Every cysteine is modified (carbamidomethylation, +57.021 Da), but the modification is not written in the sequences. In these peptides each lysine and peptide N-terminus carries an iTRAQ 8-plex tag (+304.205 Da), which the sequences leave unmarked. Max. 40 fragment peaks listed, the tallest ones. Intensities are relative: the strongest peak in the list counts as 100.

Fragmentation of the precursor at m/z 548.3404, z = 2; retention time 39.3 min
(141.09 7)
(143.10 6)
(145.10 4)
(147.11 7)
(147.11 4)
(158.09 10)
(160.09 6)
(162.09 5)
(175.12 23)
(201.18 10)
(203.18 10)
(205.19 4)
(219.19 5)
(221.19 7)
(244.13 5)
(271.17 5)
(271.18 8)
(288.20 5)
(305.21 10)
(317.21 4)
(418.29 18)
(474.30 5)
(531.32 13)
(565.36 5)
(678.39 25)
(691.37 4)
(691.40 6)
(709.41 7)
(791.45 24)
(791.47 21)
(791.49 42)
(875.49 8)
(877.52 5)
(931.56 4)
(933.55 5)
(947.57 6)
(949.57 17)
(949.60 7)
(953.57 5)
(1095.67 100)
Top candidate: LFGSVLR
Match confidence: 99%
Mods: only the fixed ones
Monoisotopic mass: 1094.6755 Da
Mass error: -8.4 ppm
Share of listed intensity explained: 49%
Bond coverage: 6 of 6
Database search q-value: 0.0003
From protein: Cartilage-associated protein (Crtap, Q9CYD3)
Position in protein: 107-113
Species: Mus musculus
Order not shown by the fragments: none
Interpreted peaks: y1-NH3 158.09; y1 175.12; y2-NH3 271.17; y2 288.20; cleaved tag 305.21; b1 418.29; y4 474.30; y5 531.32; b2 565.36; y6 678.39; b4-H2O 691.40; b4 709.41; precursor 1095.67

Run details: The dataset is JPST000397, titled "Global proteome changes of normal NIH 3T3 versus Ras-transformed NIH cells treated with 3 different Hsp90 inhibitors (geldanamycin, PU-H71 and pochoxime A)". Source species: Mus musculus. The sample: material: cultured fibroblast cells; time: 24 h treatment; medium: DMEM with 10% fetal bovine serum; mixed in run: normal NIH-3T3 and Ras-transformed NIH-3T3 cells treated with vehicle (DMSO), geldanamycin, PU-H71 or pochoxime A. The protease here was trypsin. Data were collected on TripleTOF 5600.